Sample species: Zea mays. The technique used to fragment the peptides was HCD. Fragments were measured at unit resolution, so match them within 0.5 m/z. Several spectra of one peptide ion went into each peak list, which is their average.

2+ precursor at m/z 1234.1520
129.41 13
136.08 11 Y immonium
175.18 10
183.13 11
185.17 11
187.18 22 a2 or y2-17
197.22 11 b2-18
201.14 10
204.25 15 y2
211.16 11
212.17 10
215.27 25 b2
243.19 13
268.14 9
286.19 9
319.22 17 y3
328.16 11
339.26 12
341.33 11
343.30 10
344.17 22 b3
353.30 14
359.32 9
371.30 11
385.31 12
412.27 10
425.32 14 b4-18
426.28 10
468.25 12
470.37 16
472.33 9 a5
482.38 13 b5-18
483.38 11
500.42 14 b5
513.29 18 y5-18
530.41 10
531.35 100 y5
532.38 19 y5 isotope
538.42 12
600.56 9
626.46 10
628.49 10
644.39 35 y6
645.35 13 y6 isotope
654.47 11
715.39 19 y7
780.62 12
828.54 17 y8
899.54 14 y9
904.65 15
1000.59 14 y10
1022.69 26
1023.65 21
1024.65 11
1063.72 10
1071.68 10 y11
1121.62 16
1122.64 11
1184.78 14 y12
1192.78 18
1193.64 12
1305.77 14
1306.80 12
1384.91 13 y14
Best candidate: TLEVGVYTGYSLLATALALPDDGK (99%)
Bond coverage: 14 of 23